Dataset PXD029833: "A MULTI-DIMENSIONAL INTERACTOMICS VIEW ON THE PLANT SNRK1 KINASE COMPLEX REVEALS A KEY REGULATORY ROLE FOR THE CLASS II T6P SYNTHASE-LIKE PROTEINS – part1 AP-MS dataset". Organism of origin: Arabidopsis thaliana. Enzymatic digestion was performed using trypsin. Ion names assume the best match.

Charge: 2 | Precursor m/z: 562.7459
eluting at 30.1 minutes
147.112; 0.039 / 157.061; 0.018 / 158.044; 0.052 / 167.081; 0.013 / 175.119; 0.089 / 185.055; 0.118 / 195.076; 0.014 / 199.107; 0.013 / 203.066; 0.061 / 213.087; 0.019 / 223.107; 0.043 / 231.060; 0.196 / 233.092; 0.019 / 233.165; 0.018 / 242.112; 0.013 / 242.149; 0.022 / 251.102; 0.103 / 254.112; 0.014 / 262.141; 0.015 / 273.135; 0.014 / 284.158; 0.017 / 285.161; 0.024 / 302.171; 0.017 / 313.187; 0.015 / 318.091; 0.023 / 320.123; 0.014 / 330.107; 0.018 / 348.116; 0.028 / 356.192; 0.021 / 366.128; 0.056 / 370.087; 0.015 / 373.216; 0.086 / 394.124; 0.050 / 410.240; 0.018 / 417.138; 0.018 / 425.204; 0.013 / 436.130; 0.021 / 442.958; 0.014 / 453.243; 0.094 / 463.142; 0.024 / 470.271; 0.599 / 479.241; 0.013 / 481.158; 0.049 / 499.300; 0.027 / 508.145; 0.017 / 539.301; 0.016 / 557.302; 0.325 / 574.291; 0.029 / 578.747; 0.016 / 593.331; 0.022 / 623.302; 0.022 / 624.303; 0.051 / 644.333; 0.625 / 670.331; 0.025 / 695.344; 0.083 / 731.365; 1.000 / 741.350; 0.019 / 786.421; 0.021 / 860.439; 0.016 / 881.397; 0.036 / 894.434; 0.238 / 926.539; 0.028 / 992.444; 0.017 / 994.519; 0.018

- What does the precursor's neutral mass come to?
  The neutral mass is 1123.477 Da, from (m/z − 1.00728) × 2.

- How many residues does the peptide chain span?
  A total of 10 residues.

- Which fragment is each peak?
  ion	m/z
y(1)+	175.119
int. PT	199.107
a(2)+	203.066
int. YS-CO	223.107
b(2)+	231.060
int. YS-H2O	233.092
int. YS	251.102
y(3)-NH3+	356.192
a(3)+	366.128
y(3)+	373.216
b(3)+	394.124
y(4)-NH3+	453.243
b(4)-H2O+	463.142
y(4)+	470.271
b(4)+	481.158
y(5)+	557.302
y(6)+	644.333
y(7)+	731.365
y(8)+	894.434

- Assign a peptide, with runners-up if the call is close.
  N(deam)DYSSSPPTR 98%

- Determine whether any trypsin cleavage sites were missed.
  Zero.

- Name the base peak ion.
  Peak at m/z 731.365, assigned y(7)+: the last 7 residues (SSSPPTR), charge 1+.